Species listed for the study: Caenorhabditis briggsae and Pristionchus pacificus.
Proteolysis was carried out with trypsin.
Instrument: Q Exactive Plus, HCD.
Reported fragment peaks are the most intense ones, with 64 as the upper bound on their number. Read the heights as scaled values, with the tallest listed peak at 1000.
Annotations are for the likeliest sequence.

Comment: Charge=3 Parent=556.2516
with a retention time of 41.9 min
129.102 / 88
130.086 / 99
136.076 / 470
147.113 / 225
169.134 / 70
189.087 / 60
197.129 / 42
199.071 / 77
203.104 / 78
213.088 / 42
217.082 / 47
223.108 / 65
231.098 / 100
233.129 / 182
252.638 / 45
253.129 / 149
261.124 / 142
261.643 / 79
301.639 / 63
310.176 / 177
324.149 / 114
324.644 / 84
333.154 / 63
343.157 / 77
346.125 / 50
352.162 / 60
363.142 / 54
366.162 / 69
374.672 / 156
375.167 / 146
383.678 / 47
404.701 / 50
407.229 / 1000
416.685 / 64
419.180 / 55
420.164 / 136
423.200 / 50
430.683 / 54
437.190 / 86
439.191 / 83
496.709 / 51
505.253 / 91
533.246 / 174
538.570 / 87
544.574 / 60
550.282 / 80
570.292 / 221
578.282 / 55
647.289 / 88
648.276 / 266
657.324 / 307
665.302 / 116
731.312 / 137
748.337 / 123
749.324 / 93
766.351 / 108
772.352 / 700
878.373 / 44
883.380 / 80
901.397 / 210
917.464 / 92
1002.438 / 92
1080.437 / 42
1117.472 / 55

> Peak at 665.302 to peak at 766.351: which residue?
The difference is 101.049, which corresponds to threonine (T), residue mass 101.048.

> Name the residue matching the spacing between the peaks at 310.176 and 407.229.
The peaks are 97.053 apart, matching proline (P) with residue mass 97.053.

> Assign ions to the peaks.
* 147.113 = y1+
* 310.176 = y2+
* 407.229 = y3+
* 570.292 = y4+
* 657.324 = y5+
* 772.352 = y6+
* 901.397 = y7+
* 1002.438 = y8+
* 1117.472 = y9+
* 437.190 = b4+
* 665.302 = b6+
* 333.154 = b6++
* 766.351 = b7+
* 383.678 = b7++
* 129.102 = y1-H2O+
* 130.086 = y1-NH3+
* 883.380 = y7-H2O+
* 363.142 = b3-NH3+
* 419.180 = b4-H2O+
* 420.164 = b4-NH3+
* 533.246 = b5-NH3+
* 647.289 = b6-H2O+
* 648.276 = b6-NH3+
* 324.149 = b6-H2O++
* 324.644 = b6-NH3++
* 748.337 = b7-H2O+
* 749.324 = b7-NH3+
* 374.672 = b7-H2O++
* 375.167 = b7-NH3++
* 878.373 = b8-NH3+
* 439.191 = b8-H2O++
* 496.709 = b9-H2O++
* 189.087 = int(DT-CO)
* 199.071 = int(DT-H2O)
* 203.104 = int(TE-CO)
* 213.088 = int(TE-H2O)
* 217.082 = int(DT)
* 231.098 = int(TE)
* 233.129 = int(YP-CO)
* 261.124 = int(YP)
* 346.125 = int(DTE)
* 423.200 = int(HGID)
* 136.076 = immonium Y

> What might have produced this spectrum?
- QNHGIDTEDSYPYK | 99%

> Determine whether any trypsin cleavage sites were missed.
Missed sites: 0.

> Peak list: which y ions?
y1, y2, y3, y4, y5, y6, y7, y8 and y9.

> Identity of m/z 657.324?
The ion y5+ accounts for m/z 657.324: the last 5 residues (SYPYK), charge 1+.

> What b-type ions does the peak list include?
b4, b6 and b7.